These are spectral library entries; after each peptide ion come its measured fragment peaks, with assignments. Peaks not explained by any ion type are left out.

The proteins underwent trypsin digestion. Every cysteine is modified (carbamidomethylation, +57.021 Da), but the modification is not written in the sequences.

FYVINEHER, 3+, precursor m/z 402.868
ion at 86.096, 40 [L/I immonium]
ion at 110.071, 3 [H immonium]
ion at 120.081, 100 [F immonium]
ion at 136.076, 58 [Y immonium]
ion at 175.119, 5 [y1]
ion at 185.164, 17 [int. VI-CO]
ion at 213.159, 4 [int. VI]
ion at 228.133, 1 [int. IN]
ion at 235.144, 18 [int. YV-CO]
ion at 263.138, 3 [int. YV]
ion at 283.144, 15 [a2]
ion at 311.139, 1 [b2]
ion at 441.221, 8 [y3]
ion at 570.261, 6 [y4]
ion at 667.286, 2 [y5-NH3]
ion at 684.307, 29 [y5]
ion at 780.365, 1 [y6-NH3]
ion at 797.388, 18 [y6]
ID confidence: near certain, 99%

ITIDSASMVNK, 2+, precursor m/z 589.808
ion at 84.081, 9 [K-NH3 immonium]
ion at 86.096, 100 [L/I immonium]
ion at 88.039, 3 [D immonium]
ion at 129.102, 17 [y1-H2O]
ion at 130.086, 3 [y1-NH3]
ion at 147.113, 3 [y1]
ion at 187.144, 32 [a2]
ion at 197.129, 9 [b2-H2O]
ion at 215.140, 17 [b2]
ion at 219.080, 3 [int. SM]
ion at 261.156, 4 [y2]
ion at 736.363, 7 [y7]
ion at 851.392, 11 [y8]
ion at 964.467, 9 [y9]
ion at 1065.519, 2 [y10]
ID confidence: near certain, 99%